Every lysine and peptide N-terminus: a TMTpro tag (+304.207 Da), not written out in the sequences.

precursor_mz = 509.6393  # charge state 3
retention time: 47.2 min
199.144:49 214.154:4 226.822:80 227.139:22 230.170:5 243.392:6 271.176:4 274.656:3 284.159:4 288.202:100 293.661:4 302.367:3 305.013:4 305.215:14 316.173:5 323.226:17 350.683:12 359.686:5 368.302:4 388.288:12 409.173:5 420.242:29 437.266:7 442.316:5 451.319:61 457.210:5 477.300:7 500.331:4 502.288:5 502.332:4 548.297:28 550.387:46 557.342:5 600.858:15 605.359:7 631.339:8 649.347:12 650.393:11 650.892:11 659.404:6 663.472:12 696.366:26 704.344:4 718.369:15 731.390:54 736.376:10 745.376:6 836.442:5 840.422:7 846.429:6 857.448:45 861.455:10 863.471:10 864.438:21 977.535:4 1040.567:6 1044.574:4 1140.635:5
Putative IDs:
* DQTSQIVK (0.99)
Mods: only the fixed ones
Theoretical neutral mass: 1525.8961 Da
Error: -0.0 ppm
Explained intensity: 30%
Cleavages seen: 7 of 7
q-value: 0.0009
Source protein: Small ribosomal subunit protein uS15 (rpsO, Q6MMS3)
Taxon: Bdellovibrio bacteriovorus
Neutral mass: 1525.896 Da
Residues the ladder does not order: none
Fragment matches:
305.215	cleaved tag
420.242	b1
451.319	y1
548.297	b2
550.387	y2
631.339	b3-H2O
649.347	b3
663.472	y3
718.369	b4-H2O
736.376	b4
836.442	a5
846.429	b5-H2O
864.438	b5

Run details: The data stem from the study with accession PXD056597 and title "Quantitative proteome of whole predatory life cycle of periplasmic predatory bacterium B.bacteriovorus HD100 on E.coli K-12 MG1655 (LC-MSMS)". The sample comes from Bdellovibrio bacteriovorus HD100. Recorded for this sample: strain: HD100 and K-12 MG1655; material: cell pellet; genotype: wild type; medium: Ca/HEPES buffer. Protease for the digest: trypsin. Instrument: Orbitrap Fusion Lumos.